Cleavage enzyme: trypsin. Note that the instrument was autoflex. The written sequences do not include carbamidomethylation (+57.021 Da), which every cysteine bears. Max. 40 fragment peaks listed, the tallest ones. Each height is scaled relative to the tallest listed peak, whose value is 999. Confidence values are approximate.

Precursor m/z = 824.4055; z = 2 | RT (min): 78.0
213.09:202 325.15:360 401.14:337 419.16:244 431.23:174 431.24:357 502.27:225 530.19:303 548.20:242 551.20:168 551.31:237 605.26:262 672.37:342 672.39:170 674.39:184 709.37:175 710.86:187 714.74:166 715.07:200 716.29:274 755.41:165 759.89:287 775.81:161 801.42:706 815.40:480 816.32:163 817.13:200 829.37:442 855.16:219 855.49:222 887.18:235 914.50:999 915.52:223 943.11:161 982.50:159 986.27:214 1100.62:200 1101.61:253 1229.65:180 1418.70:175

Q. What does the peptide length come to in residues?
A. Its length is 15 residues.

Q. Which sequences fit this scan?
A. ETGMESVIEAVAHFK
Assignment confidence: 0.99

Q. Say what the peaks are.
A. 431.24 y3, 502.27 y4, 672.37 y6, 801.42 y7, 914.50 y8, 1100.62 y10, 1229.65 y11, 709.37 y13^2, 759.89 y14^2, 419.16 b4, 548.20 b5, 213.09 b2-H2O, 401.14 b4-H2O, 530.19 b5-H2O, 716.29 b7-H2O, 829.37 b8-H2O, 815.40 precursor-H2O^2, 1101.61 y10 M+1